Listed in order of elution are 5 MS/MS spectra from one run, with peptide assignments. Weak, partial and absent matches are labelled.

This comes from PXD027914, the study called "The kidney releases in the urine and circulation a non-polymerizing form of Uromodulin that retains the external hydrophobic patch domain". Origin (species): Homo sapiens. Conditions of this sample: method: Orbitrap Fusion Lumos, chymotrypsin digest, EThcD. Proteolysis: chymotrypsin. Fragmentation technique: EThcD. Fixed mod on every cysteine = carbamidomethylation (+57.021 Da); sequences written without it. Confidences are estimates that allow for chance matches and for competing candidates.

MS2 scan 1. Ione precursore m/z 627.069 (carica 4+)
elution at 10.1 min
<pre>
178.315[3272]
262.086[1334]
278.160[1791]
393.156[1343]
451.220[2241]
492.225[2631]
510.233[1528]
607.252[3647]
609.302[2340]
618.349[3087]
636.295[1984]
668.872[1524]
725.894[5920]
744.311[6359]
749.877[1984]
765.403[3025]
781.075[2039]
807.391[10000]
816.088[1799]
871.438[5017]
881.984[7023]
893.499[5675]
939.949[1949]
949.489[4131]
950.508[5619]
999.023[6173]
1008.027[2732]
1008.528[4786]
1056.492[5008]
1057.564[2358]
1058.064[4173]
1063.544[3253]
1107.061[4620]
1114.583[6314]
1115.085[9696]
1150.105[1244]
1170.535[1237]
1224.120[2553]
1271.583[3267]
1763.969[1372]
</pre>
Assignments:
262.09: b2
393.16: c3
492.23: c4
510.23: z4
607.25: c5
609.30: z5
618.35: z10²⁺
636.30: c11²⁺
668.87: z11²⁺
725.89: z12²⁺
744.31: c6
749.88: c13²⁺
765.40: z6
781.08: c20³⁺
807.39: c14²⁺
871.44: c15²⁺
881.98: z15²⁺
893.50: z7
949.49: c16²⁺
950.51: z16²⁺
999.02: c17²⁺
1008.03: z17²⁺
1008.53: z8
1056.49: c9
1057.56: z18²⁺
1058.06: z18²⁺ M+1
1063.54: c18²⁺
1107.06: c19²⁺
1114.58: z19²⁺
1115.09: z19²⁺ M+1
1170.54: c10
1271.58: c11
1763.97: z15+H
Top candidate: TCNVDHKPSNTKVDKRVESKY
Assignment confidence: 99%
Alternative assignments: -

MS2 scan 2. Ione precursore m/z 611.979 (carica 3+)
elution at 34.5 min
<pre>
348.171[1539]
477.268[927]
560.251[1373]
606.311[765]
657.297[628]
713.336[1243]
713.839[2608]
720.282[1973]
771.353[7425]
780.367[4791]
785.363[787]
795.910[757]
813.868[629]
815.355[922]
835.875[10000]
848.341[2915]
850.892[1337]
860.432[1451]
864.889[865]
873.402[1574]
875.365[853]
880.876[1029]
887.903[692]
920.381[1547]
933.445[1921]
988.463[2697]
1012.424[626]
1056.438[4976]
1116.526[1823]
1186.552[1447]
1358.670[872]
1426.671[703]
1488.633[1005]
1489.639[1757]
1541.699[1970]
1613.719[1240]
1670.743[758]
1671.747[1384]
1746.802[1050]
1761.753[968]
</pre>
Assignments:
477.27: c4
606.31: c5
795.91: c14²⁺
860.43: c15²⁺
1358.67: z12
Top candidate: TKTEELNREVATNSEL
Assignment confidence: 90%
Alternative assignments: -

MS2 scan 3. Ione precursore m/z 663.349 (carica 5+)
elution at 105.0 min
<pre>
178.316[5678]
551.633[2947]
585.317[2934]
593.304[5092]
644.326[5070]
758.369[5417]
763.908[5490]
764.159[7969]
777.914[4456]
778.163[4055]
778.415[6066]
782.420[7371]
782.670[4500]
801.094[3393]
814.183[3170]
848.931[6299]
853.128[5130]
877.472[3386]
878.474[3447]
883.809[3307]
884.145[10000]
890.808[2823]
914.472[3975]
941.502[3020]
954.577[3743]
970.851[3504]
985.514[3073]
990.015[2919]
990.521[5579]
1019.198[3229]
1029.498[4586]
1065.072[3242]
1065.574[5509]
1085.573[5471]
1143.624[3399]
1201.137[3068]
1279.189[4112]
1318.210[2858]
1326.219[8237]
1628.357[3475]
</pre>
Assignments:
551.63: c14³⁺
585.32: c15³⁺
593.30: c10²⁺
644.33: c6
758.37: c7
877.47: c15²⁺
890.81: z23³⁺
914.47: c8
941.50: c25³⁺
990.52: y26³⁺
1029.50: c9
1065.07: z19²⁺
1065.57: z19²⁺ M+1
Top candidate: IETDPANRDRRTPITVVKQGFEPPSFVGW
Assignment confidence: 90%
Alternative assignments: -

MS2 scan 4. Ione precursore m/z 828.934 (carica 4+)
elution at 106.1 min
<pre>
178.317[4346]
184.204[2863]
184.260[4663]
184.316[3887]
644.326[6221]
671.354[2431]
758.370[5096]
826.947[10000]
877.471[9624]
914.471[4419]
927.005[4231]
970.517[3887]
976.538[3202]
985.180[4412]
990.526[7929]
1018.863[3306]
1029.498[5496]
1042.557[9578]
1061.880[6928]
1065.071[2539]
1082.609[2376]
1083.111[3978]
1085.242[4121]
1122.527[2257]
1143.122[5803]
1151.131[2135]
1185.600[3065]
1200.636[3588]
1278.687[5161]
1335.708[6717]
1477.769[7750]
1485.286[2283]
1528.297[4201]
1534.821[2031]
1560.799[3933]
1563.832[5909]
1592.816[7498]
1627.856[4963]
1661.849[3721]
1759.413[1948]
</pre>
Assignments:
644.33: c6
671.35: c11²⁺
758.37: c7
826.95: c14²⁺
877.47: c15²⁺
914.47: c8
927.01: c16²⁺
976.54: c17²⁺
985.18: z26³⁺
990.53: y26³⁺
1018.86: z27³⁺
1029.50: c9
1042.56: c28³⁺
1061.88: z28³⁺
1065.07: z19²⁺
1122.53: y10
1143.12: z20²⁺
1151.13: y20²⁺
1185.60: c10
1200.64: z21²⁺
1278.69: z22²⁺
1335.71: z23²⁺
1485.29: y26²⁺
1534.82: c27²⁺
1560.80: z14
1661.85: z15
Top candidate: IETDPANRDRRTPITVVKQGFEPPSFVGW
Assignment confidence: 99%
Alternative assignments: -

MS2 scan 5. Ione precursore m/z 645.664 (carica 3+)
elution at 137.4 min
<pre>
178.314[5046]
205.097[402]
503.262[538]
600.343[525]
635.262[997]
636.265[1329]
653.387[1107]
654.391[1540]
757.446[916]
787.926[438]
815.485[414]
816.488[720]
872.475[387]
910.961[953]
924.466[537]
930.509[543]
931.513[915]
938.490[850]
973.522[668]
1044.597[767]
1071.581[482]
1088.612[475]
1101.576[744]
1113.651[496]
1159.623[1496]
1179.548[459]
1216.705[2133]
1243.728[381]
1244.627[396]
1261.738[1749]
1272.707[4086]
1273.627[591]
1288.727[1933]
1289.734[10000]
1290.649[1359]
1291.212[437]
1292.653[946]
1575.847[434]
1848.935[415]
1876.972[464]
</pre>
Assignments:
757.45: c7
787.93: c14²⁺
872.48: c8
910.96: c16²⁺
924.47: z16²⁺
1113.65: c10
1179.55: z10
1848.94: z16+H
Top candidate: ALVDVLEDKLKGEM[Oxidation]MDL
Assignment confidence: 45%
Alternative assignments: ALVDVIEDKLKGEM[Oxidation]MDL 45%
These differ only by I and L, which have the same mass.